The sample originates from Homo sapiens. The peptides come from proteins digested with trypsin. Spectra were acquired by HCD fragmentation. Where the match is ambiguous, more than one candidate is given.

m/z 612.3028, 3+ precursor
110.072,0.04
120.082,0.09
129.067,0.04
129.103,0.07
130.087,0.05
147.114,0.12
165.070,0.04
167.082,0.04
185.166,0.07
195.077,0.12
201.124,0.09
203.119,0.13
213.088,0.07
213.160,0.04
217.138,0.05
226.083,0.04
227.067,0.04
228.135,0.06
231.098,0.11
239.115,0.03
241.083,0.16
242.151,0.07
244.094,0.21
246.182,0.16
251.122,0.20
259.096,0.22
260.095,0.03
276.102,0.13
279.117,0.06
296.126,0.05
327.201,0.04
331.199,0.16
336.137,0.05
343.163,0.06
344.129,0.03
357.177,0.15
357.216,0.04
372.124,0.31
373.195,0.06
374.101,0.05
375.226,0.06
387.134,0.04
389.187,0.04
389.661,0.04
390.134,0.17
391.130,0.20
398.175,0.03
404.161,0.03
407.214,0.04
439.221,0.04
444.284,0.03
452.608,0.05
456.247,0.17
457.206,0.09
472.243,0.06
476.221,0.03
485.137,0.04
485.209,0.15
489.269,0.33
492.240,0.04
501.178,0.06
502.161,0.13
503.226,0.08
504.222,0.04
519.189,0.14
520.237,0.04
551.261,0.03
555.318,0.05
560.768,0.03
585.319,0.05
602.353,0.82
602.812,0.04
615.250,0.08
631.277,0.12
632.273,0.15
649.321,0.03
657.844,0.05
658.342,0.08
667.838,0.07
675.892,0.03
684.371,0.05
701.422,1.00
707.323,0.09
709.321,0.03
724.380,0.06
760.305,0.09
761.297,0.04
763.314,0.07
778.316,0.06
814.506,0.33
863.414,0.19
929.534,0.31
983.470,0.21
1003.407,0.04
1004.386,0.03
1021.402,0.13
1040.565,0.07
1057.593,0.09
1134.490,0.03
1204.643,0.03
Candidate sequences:
- EEMLQM(+15.99)QDIVLNEVK (0.99)
Source protein: DNA polymerase beta (POLB, P06746)
Protein positions: 153-167
Precursor neutral mass: 1833.887 Da
Order not fixed by the main ion series: L4-Q5
Labelled peaks:
ion	m/z
y1-H2O	129.103
y1-NH3	130.087
y1	147.114
int IV-CO	185.166
int IV	213.160
int LN	228.135
a2	231.098
b2-H2O	241.083
int LQ	242.151
int QD	244.094
y2	246.182
b2	259.096
int QM(+15.99)	276.102
int VLN	327.201
int NEV	343.163
int QDI	357.177
y3-H2O	357.216
b3-H2O	372.124
int MLQ	373.195
y3	375.226
int LQM(+15.99)	389.187
b3	390.134
int M(+15.99)QD	391.130
int QM(+15.99)Q	404.161
int QDIV	456.247
y4-NH3	472.243
b4-H2O	485.209
y4	489.269
int QM(+15.99)QD	519.189
y5	602.353
y10^2+	602.812
b5	631.277
y11-H2O^2+	657.844
y11-NH3^2+	658.342
y6	701.422
b6-H2O	760.305
b6	778.316
y7	814.506
y8	929.534
b8	1021.402
y9-NH3	1040.565
y9	1057.593
b9	1134.490